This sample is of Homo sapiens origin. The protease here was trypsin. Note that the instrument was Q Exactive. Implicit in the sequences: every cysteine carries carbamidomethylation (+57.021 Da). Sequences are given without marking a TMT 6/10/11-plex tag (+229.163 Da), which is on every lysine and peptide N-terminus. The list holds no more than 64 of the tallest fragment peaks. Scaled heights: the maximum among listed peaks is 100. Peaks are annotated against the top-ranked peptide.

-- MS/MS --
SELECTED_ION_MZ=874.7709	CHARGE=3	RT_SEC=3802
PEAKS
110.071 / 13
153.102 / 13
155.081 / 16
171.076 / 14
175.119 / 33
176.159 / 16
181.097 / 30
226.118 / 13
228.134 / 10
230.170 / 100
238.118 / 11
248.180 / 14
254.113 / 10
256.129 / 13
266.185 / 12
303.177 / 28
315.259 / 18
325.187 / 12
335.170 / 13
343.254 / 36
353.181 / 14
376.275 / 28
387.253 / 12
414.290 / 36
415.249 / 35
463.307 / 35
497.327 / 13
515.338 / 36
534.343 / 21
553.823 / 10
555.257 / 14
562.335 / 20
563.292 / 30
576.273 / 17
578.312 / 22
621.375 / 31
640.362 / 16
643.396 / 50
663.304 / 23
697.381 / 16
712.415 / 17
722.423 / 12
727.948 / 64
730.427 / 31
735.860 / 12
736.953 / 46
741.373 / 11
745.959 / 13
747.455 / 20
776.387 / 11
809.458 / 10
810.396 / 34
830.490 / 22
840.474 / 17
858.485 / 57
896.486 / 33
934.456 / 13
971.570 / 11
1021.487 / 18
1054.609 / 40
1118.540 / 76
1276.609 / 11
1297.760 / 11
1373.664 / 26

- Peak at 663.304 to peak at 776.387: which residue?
  It works out to 113.083, which fits leucine or isoleucine (L/I) (residue mass 113.084).

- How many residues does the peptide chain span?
  It contains 23 residues.

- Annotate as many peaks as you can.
  175.12: y1 +R; 303.18: y2 +Q; 576.27: y5 +SGE; 663.30: y6 +S; 776.39: y7 +L; 934.46: y9 +SA; 1021.49: y10 +S; 1118.54: y11 +P; 1276.61: y13 +GT; 1373.66: y14 +P; 735.86: y15(2+) +P; 343.25: b1 +I; 414.29: b2 +A; 515.34: b3 +T; 643.40: b4 +Q; 730.43: b5 +S; 858.49: b6 +Q; 971.57: b7 +I; 497.33: b3-H2O; 712.42: b5-H2O; 840.47: b6-H2O; 1054.61: b8-H3PO4; 315.26: a1; 830.49: a6; 155.08: internal-PG; 238.12: internal-PGT-H2O; 256.13: internal-PGT; 353.18: internal-PPGT; 230.17: tag ion

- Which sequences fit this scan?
  IATQSQIT[Phospho]PPGTPSSALSSGEQR (99%)

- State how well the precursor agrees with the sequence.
  Calculated m/z 874.7706 implies an error of +0.3 ppm.